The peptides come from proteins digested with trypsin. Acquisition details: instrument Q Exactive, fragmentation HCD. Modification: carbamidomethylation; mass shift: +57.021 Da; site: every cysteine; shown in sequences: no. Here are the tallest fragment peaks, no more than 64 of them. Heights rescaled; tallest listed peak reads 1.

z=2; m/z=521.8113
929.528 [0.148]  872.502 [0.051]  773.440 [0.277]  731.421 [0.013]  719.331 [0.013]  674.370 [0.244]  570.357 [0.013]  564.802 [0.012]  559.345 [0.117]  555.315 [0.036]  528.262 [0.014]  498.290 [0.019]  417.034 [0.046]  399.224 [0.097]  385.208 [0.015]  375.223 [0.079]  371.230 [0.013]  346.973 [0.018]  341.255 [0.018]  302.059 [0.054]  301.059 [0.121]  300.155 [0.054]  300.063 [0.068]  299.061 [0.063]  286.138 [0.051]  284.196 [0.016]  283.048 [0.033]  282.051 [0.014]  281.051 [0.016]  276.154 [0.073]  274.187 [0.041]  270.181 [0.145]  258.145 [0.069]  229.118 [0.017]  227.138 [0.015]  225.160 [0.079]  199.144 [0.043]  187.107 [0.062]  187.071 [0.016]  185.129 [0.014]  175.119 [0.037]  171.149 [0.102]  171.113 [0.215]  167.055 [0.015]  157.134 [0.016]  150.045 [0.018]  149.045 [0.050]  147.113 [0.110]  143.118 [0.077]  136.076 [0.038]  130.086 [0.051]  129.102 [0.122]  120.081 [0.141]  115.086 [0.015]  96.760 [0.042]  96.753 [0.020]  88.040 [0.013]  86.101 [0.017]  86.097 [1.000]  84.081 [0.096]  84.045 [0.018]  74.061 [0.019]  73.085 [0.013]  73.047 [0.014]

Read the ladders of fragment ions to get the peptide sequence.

Neutral mass 1041.608 Da (precursor m/z 521.8113, 2+).

Take water plus a proton (19.018) as the start and read the y series from the C-terminus:
y1 147.113: +128.095 = K
y2 276.154: +129.041 = E
y3 375.223: +99.069 = V
y5 559.345: +184.122 = a gap that may be A + L/I (this step gives no order)
y6 674.370: +115.025 = D
y7 773.440: +99.070 = V
y8 872.502: +99.062 = V
y9 929.528: +57.026 = G
Step from the final y ion to the whole peptide (MH+): 113.09 = L/I

b series read N-terminus first; origin at a proton (1.007):
b2 171.113: +170.106 = a gap that may be A + V, or G + L/I (this step gives no order)
b3 270.181: +99.068 = V
b? 555.315: +285.134 = a gap that may be E + R, or V + W (this step gives no order)

Given the precursor mass, the b ion at 555.315 and the y ion at 559.345 break bonds that are 71.04 apart: A
Given the precursor mass, the b ion at 555.315 and the y ion at 375.223 break bonds that are 113.08 apart: L/I

Answer: the peptide is LGVVDALVEK, with calculated mass 1041.607 Da. The ladders do not distinguish L from I.

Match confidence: 0.99
Peaks accounted for: 84.045 is imm. E-H2O | 84.081 is imm. K-NH3 | 86.097 is imm. L/I | 88.040 is imm. D | 129.102 is y1-H2O | 130.086 is y1-NH3 | 143.118 is a2 | 147.113 is y1 | 157.134 is internal AL-CO | 171.113 is b2 | 171.149 is internal VV-CO | 185.129 is internal AL | 187.071 is internal DA | 199.144 is internal VV | 229.118 is internal VE | 258.145 is y2-H2O | 270.181 is b3 | 276.154 is y2 | 284.196 is internal ALV | 286.138 is internal VDA | 300.155 is internal DAL | 375.223 is y3 | 385.208 is internal VVDA | 399.224 is internal VDAL | 555.315 is b6 | 559.345 is y5 | 674.370 is y6 | 773.440 is y7 | 872.502 is y8 | 929.528 is y9